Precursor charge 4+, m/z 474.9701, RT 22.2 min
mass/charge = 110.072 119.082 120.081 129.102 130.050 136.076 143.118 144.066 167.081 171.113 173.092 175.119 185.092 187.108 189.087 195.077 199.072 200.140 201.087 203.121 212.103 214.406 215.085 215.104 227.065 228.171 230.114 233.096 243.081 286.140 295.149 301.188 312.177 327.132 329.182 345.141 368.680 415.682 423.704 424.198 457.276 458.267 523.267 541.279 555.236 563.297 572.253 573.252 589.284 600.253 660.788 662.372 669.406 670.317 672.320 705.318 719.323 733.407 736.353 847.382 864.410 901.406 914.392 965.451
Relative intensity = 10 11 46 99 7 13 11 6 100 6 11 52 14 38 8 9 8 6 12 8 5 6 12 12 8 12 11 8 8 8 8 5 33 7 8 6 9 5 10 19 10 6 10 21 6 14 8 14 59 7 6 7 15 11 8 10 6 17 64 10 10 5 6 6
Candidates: {"EMVKAEEDTQFNYHR": "secure, 99%"}
Modifications: none | Formula: C81H121N23O28S | Error: +2.1 ppm | Share of listed intensity explained: 49% | Cleavages seen: 6 of 14 | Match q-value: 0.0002 | Source protein: Structural maintenance of chromosomes protein 1A (SMC1A, Q14683) | Species: Homo sapiens | Order not shown by the fragments: E1-D8, N12-Y13
Fragment ions: 110.072 (imm. H), 120.081 (imm. F), 136.076 (imm. Y), 173.092 (internal AE-CO), 175.119 (y1+), 200.140 (internal KA), 201.087 (internal AE), 212.103 (internal TQ-H2O), 228.171 (internal VK), 230.114 (internal TQ), 233.096 (a2+), 243.081 (b2-H2O+), 295.149 (y4++), 312.177 (y2+), 327.132 (internal DTQ-H2O), 329.182 (internal KAE), 345.141 (internal DTQ), 368.680 (y5++), 424.198 (y6-NH3++), 541.279 (b5-H2O+), 572.253 (y4-NH3+), 589.284 (y4+), 660.788 (y10-H2O++), 670.317 (b6-H2O+), 719.323 (y5-NH3+), 736.353 (y5+), 847.382 (y6-NH3+), 864.410 (y6+), 914.392 (b8-H2O+), 965.451 (y7+)

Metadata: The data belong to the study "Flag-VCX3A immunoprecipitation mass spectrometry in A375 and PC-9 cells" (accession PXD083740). Species: Homo sapiens. Sample details: material: nuclear extract; genotype: doxycycline-inducible 3xFlag-VCX3A; extract: anti-Flag immunoprecipitate. Proteins were subjected to digestion with trypsin. The instrument was Q Exactive HF, and the fragmentation method was HCD.